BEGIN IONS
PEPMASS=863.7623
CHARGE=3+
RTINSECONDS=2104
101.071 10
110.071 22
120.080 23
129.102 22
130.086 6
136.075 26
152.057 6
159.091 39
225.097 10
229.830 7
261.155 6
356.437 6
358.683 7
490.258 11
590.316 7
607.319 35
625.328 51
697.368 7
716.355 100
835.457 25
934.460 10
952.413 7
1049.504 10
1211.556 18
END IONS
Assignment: HSLSTVPLWGTQAYNAFPETQNK - 90%
Modified residues: none; Theoretical neutral mass: 2588.2660 Da; Intensity explained: 91%; Precursor neutral mass: 2588.265 Da
Matched peaks: 261.16 y2, 490.26 y4, 716.36 y6, 358.68 y6²⁺, 934.46 y8, 1211.56 y10, 225.10 b2, 625.33 b6, 835.46 b8, 590.32 b11²⁺, 129.10 y1-H2O, 130.09 y1-NH3, 607.32 b6-H2O, 101.07 imm(Q), 110.07 imm(H), 120.08 imm(F), 136.08 imm(Y), 159.09 imm(W)

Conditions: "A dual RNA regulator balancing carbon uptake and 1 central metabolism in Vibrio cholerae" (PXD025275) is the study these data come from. Organism: Vibrio cholerae O1 biovar El Tor str. N16961. Experimental condition: material: cell lysate immunoprecipitate; genotype: wild type with empty vector control; treatment: anti-FLAG pull-down; medium: LB; time: mid-log phase. Digestion was done with trypsin. Acquisition details: instrument Q Exactive Plus, fragmentation HCD.